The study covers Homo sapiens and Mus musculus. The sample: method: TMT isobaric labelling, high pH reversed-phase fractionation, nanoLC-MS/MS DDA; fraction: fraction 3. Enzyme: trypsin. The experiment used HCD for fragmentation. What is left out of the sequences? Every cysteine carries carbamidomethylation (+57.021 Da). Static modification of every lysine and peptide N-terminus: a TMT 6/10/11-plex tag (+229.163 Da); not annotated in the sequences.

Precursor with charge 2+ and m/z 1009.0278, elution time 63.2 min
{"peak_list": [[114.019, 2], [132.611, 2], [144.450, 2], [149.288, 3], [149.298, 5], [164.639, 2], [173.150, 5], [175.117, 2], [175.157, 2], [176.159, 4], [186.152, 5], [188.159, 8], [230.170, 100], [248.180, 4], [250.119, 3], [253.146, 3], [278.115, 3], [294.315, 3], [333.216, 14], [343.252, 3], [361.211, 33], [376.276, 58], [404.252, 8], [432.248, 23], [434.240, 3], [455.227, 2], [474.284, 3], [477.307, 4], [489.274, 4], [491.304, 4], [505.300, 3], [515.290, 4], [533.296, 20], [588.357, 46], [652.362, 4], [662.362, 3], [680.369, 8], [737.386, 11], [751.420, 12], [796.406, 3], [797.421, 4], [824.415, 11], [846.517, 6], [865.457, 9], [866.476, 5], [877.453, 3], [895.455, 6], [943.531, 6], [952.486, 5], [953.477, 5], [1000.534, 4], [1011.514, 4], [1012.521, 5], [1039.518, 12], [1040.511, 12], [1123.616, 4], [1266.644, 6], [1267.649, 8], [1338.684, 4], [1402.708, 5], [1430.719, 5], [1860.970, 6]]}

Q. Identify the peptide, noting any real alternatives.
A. MATFGSAGSINYPDK, probability 99%

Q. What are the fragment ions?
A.
376.276: y1
491.304: y2
588.357: y3
751.420: y4
865.457: y5
361.211: b1
432.248: b2
533.296: b3
680.369: b4
737.386: b5
824.415: b6
895.455: b7
952.486: b8
1039.518: b9
1266.644: b11
515.290: b3-H2O
662.362: b4-H2O
877.453: b7-H2O
333.216: a1
404.252: a2
505.300: a3
1011.514: a9
250.119: int NY-CO
278.115: int NY
230.170: tag ion
1012.521: a9 iso1
1267.649: b11 iso1

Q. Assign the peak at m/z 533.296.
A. m/z 533.296 corresponds to b3, i.e. the first 3 residues (MAT), charge 1+.

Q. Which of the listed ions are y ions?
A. y1, y2, y3, y4 and y5.

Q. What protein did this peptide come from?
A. SLIT-ROBO Rho GTPase-activating protein 3 (SRGAP3, O43295, Homo sapiens), residues 914 to 928 (not unique: other genes encoding it, 1).